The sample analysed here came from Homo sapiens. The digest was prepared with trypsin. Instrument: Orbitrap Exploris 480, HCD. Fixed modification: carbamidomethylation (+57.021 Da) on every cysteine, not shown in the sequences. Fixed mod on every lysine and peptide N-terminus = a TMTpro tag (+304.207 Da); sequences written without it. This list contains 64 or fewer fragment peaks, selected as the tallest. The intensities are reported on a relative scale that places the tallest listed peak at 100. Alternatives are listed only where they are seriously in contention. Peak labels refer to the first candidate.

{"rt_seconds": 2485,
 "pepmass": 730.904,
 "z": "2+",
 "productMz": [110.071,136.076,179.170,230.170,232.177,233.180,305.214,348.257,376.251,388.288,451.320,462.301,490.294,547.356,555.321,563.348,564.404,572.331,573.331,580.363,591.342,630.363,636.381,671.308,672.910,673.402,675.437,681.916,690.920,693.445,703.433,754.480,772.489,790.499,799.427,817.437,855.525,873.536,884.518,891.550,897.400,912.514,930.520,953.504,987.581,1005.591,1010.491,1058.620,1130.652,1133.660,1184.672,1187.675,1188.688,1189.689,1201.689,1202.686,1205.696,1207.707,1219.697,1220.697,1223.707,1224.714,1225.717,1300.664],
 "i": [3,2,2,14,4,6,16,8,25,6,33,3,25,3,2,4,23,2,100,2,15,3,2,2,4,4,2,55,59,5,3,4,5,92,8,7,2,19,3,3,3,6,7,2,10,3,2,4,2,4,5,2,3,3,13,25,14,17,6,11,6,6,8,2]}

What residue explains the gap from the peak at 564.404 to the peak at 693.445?
The spacing of 129.041 matches glutamate (E), whose residue mass is 129.043.

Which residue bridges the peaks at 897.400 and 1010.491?
A difference of 113.091 is observed; it matches leucine or isoleucine (L/I), residue mass 113.084.

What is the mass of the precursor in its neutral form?
First m/z − 1.00728, then × 2: 1459.793 Da.

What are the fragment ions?
y1 +K (451.320), y2 +L (564.404), y3 +E (693.445), y4 +P (790.499), b1 +A (376.251), b2 +N (490.294), b3 +T[Phospho] (671.308), b5 +PE (897.400), b6 +L (1010.491), y3-H2O (675.437), y4-H2O (772.489), y5-H3PO4 (873.536), y5-H2O (953.504), y6-H3PO4 (987.581), b3-H3PO4 (573.331), b5-H3PO4 (799.427), b6-H3PO4 (912.514), a1 (348.257), a2 (462.301), p-H3PO4^2+ (681.916), whole tag (305.214)

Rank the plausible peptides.
ANT[Phospho]PELK
Chance of being right: 0.99

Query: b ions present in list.
b1, b2, b3, b5 and b6.

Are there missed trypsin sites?
It has none.

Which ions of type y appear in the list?
y1, y2, y3 and y4.